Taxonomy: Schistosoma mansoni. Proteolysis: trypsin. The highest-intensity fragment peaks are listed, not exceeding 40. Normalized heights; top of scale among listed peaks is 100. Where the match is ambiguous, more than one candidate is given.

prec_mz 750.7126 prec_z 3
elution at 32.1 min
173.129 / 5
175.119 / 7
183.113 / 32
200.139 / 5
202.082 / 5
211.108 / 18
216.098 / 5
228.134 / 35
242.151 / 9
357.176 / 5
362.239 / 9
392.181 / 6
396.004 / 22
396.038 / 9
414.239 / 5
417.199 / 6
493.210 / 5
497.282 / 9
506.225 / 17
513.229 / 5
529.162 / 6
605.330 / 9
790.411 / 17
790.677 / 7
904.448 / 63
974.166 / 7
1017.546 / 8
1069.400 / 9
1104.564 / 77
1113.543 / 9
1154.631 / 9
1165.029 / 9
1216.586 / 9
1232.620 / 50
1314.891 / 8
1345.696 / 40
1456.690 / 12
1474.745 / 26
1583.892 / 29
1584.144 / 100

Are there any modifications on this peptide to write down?
Modifications to report: none.

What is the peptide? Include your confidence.
LNSSSSTVEIQSINNANESKK (prob. 99%)

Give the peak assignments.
{"200.14": "a2", "202.08": "internal NS", "211.11": "b2-NH3", "216.10": "internal QS", "228.13": "b2", "242.15": "internal IQ", "362.24": "y3", "417.20": "internal STVE", "605.33": "y5", "790.41": "y7", "904.45": "y8", "1104.56": "y10", "1232.62": "y11", "1345.70": "y12", "1474.75": "y13"}